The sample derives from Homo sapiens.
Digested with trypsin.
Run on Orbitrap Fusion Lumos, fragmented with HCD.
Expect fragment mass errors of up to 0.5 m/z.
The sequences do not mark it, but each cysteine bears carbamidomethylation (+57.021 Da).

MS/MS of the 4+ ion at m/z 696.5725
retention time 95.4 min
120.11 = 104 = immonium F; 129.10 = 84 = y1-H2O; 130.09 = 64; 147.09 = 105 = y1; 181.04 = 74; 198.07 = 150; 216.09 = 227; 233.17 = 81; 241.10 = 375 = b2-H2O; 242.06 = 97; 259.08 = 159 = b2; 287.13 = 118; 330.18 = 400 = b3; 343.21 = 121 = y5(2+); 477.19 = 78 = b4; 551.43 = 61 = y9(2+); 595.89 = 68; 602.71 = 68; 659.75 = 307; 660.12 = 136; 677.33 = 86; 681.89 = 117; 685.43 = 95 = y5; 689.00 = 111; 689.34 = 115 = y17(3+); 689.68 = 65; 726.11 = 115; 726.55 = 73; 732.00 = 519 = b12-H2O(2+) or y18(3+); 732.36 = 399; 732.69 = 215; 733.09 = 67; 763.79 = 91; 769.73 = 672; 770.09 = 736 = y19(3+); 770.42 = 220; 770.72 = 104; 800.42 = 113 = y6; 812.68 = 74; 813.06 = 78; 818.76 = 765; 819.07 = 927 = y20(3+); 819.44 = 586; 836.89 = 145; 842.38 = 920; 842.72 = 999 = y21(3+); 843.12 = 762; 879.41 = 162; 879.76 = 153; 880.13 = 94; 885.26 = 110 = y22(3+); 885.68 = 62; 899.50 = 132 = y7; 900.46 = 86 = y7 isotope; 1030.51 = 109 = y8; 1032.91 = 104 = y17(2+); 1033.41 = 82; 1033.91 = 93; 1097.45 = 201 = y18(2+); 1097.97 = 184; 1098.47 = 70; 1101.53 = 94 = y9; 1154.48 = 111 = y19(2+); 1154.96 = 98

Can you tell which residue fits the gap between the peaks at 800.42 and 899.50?
It works out to 99.08, which fits valine (V) (residue mass 99.07).

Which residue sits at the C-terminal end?
Lysine [K].

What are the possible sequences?
[Carbamyl]-SQAFIEMETREDAMAMVDHCLKK
Estimated confidence: very likely, 90%

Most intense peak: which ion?
The peak at m/z 842.72 belongs to y21(3+), i.e. the last 21 residues (AFIEMETREDAMAMVDHCLKK), charge 3+.

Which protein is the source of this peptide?
Matrin-3 (MATR3, P43243), residues 533 to 555.